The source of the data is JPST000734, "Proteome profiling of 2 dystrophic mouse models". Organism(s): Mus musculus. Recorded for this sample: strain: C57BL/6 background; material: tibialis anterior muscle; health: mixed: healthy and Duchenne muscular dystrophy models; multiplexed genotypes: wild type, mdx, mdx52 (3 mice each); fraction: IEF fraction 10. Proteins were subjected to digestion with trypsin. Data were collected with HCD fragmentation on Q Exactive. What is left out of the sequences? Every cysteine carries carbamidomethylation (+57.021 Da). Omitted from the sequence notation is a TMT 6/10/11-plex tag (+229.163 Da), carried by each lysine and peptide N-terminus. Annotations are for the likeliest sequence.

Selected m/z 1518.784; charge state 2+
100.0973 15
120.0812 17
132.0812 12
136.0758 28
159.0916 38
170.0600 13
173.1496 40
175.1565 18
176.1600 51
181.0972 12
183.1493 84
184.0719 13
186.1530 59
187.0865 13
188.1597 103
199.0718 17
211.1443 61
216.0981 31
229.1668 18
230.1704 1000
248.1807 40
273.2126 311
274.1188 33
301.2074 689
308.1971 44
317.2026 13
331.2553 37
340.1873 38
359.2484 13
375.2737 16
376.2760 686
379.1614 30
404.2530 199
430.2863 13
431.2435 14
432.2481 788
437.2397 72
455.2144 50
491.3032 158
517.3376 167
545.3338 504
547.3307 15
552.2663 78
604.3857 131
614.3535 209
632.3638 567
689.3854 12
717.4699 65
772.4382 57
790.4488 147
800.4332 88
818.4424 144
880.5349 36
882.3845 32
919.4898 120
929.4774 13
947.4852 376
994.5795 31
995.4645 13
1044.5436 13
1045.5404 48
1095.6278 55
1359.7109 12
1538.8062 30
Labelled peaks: imm. Y at 136.0758, imm. W at 159.0916, internal PL-CO at 183.1493, internal PL at 211.1443, internal TN at 216.0981, intact tag at 230.1704, a1 at 273.2126, internal SW at 274.1188, b1 at 301.2074, internal PPL at 308.1971, internal PLE at 340.1873, y1-NH3 at 359.2484, y1 at 376.2760, internal TNY at 379.1614, a2 at 404.2530, b2 at 432.2481, internal EPPL at 437.2397, internal PLED at 455.2144, y2 at 491.3032, a3 at 517.3376, b3 at 545.3338, internal PPLED at 552.2663, y3 at 604.3857, b4-H2O at 614.3535, b4 at 632.3638, y4 at 717.4699, a5 at 790.4488, b5-H2O at 800.4332, b5 at 818.4424, y5 at 880.5349, a6 at 919.4898, b6-H2O at 929.4774, b6 at 947.4852, y6 at 994.5795, b7 at 1044.5436, y17^2 at 1045.5404, y7 at 1095.6278
Candidate: AMLSWEPPLEDGGSEITNYIIDK (99%)
Mods: only the fixed ones
Elemental formula: C131[13C]8H216N28[15N]2O43S
Calculated monoisotopic mass: 3035.5567 Da
Explained intensity: 91%
Bonds covered: 14 of 22
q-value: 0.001
Source protein: Titin (Ttn, A2ASS6)
Measured neutral mass: 3035.553 Da
Stretches of unproven order: P8-I16